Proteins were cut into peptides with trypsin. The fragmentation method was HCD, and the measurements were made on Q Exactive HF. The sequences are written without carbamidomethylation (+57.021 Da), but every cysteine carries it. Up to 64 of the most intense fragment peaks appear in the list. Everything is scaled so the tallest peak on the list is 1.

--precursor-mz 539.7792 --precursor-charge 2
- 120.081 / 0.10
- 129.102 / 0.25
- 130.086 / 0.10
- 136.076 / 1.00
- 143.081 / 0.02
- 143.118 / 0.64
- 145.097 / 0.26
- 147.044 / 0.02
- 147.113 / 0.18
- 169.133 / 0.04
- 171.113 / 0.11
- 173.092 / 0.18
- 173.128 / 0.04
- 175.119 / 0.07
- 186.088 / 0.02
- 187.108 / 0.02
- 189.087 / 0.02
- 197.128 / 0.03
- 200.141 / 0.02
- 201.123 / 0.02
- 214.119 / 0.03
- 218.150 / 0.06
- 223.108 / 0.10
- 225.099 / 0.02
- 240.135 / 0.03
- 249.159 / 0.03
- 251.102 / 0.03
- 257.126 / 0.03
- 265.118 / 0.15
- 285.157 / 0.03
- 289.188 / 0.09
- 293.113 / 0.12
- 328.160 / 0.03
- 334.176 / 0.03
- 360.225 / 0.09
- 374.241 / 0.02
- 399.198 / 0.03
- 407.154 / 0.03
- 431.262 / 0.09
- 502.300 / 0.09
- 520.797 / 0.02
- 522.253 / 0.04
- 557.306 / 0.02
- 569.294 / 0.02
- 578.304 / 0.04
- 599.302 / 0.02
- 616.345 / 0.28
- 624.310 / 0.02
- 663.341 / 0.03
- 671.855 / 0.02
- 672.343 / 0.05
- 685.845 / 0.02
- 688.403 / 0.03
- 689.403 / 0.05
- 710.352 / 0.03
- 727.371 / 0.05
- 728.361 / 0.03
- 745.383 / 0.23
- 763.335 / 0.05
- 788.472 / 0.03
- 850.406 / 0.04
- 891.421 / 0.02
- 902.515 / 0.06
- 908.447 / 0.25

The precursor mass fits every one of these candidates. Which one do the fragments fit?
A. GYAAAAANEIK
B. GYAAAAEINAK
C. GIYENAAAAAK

GIYENAAAAAK, candidate C. Ion matches (b and y): 1 for A, 2 for B and 11 for C.

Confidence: 0.99
Fragment ions: 129.102 = y1-H2O | 130.086 = y1-NH3 | 136.076 = imm. Y | 143.081 = internal-AA | 143.118 = a2 | 147.113 = y1 | 171.113 = b2 | 186.088 = internal-NA | 200.141 = y2-H2O | 201.123 = y2-NH3 | 214.119 = internal-AAA | 218.150 = y2 | 257.126 = internal-NAA | 265.118 = internal-YE-CO | 285.157 = internal-AAAA | 289.188 = y3 | 293.113 = internal-YE | 328.160 = internal-NAAA | 334.176 = b3 | 360.225 = y4 | 407.154 = internal-YEN | 431.262 = y5 | 502.300 = y6 | 616.345 = y7 | 727.371 = y8-H2O | 728.361 = y8-NH3 | 745.383 = y8 | 891.421 = y9-NH3 | 908.447 = y9